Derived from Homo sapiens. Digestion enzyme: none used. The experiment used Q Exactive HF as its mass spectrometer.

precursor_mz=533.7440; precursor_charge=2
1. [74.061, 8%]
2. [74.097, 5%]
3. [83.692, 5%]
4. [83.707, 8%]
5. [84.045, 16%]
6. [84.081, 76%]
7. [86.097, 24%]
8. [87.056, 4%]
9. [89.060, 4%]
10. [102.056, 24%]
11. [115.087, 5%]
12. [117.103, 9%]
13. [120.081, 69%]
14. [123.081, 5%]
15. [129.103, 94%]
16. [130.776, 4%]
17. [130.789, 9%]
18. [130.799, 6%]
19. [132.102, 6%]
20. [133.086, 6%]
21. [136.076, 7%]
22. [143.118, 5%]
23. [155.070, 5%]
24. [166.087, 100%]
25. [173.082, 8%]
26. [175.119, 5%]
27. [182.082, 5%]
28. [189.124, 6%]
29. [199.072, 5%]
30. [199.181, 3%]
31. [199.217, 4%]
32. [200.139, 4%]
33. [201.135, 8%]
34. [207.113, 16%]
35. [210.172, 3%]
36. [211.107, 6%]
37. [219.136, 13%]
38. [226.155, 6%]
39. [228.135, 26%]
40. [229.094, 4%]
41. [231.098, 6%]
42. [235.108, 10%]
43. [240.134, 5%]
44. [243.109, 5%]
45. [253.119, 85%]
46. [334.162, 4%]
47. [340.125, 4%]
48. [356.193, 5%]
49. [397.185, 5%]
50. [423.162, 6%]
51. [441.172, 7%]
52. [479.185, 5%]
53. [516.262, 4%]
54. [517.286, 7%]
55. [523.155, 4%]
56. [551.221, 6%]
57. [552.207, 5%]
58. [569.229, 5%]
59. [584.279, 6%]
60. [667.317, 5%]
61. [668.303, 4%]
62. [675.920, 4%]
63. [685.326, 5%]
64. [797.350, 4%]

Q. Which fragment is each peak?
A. 166.087 (y1 +F); 253.119 (y2 +S); 228.135 (b2 +VQ); 356.193 (b3 +Q); 584.279 (b5 +NN); 685.326 (b6 +T); 235.108 (y2-H2O); 211.107 (b2-NH3); 667.317 (b6-H2O); 668.303 (b6-NH3); 797.350 (b7-NH3); 200.139 (a2); 74.061 (imm T); 84.045 (imm E-H2O); 87.056 (imm N); 102.056 (imm E); 120.081 (imm F)

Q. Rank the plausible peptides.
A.
1. VQQNNTESF - 0.99

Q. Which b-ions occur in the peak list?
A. b2, b3, b5 and b6.